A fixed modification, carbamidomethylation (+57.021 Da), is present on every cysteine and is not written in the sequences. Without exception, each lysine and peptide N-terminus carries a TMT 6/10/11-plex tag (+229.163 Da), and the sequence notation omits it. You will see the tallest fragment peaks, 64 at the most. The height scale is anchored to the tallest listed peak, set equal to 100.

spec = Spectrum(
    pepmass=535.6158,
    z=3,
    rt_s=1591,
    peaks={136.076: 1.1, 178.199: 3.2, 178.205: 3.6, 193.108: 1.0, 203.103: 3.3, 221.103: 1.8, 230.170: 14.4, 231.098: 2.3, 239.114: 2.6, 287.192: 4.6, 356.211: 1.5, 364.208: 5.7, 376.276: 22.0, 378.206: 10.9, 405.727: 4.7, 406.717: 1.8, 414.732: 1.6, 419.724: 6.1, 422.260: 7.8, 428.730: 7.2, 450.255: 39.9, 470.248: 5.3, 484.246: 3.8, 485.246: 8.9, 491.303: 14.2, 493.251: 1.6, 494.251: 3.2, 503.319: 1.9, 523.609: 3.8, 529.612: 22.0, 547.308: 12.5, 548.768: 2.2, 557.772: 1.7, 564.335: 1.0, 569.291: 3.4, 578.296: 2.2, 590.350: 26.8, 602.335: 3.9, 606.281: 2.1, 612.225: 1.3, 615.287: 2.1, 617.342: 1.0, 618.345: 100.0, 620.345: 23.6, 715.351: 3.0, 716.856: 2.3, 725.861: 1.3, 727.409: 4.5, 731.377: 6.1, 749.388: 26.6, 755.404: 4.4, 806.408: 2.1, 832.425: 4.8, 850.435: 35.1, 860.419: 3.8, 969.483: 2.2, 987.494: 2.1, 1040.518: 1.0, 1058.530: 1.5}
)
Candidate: GYPAHTEEDK [0.99]
Chemical formula: C65[13C]8H111N15[15N]2O23 | Theoretical neutral mass: 1603.8248 Da | Backbone bonds with an ion: 9 of 9 | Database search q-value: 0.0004 | Taxon: Mus musculus | Measured neutral mass: 1603.826 Da
Ion assignments:
136.08 imm. Y
203.10 internal-TE-28
221.10 internal-HT-18
230.17 intact tag
231.10 internal-TE
239.11 internal-HT
287.19 b1
376.28 y1
378.21 b5^2
419.72 b6-18^2
422.26 a2
428.73 b6^2
450.26 b2
484.25 b7-18^2
485.25 y6-18^2
491.30 y2
493.25 b7^2
494.25 y6^2
529.61 prec-18^3
547.31 b3
548.77 b8-18^2
557.77 b8^2
569.29 y8-18^2
578.30 y8^2
590.35 a4
602.34 y3-18
606.28 b9-18^2
615.29 b9^2
618.35 b4
620.35 y3
727.41 a5
731.38 y4-18
749.39 y4
755.40 b5
832.43 y5-18
850.44 y5
969.48 y6-18
987.49 y6
1040.52 y7-18
1058.53 y7

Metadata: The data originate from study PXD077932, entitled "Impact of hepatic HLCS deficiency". Species of origin: Mus musculus. Recorded for this sample: run type: fraction series; material: liver; genotype: Hlcs floxed; time: 24 h fasted; tmt mix: eGFP-injected control and iCre-injected Hlcs liver knockout; fraction: 20. enzyme=trypsin. The instrument was Orbitrap Fusion Lumos, and the fragmentation method was HCD.